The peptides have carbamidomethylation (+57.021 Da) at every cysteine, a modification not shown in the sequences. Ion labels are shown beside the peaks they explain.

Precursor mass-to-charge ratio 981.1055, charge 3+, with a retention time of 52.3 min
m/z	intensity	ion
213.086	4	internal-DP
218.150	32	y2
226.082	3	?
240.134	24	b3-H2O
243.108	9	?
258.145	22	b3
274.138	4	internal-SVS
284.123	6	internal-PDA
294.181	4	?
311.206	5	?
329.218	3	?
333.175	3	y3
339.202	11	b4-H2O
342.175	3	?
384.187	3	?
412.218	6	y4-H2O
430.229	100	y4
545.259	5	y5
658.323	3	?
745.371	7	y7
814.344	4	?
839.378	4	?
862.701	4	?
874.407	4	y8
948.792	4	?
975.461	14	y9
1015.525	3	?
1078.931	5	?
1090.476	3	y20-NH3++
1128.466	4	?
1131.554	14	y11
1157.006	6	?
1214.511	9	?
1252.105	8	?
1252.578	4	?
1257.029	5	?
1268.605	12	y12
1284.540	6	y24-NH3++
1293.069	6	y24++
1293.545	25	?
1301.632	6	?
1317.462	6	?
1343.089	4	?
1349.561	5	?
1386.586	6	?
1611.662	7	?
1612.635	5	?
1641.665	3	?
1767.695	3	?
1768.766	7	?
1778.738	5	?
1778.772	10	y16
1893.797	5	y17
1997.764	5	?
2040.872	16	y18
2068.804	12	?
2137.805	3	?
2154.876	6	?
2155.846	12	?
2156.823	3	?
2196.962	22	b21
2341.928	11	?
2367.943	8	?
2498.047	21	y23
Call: GISVSADDGVFDHEEDHGVTESLDPDAK (confidence 99%)
Elemental formula: C123H185N33O51
Theoretical neutral mass: 2940.2897 Da
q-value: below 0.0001
Protein match: ER lumen protein retaining receptor (SMACR_02932, A0A8S9A0C5)
Location: 297-324
Protein's organism: Sordaria macrospora
Neutral mass: 2940.295 Da
Order not fixed by the main ion series: G1-S3, A6-V10, H13-D16, G18-V19, S22-L23, A27-K28

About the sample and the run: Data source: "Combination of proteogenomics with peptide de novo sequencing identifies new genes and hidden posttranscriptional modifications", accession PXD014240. Origin (species): Sordaria macrospora. The digest was prepared with trypsin.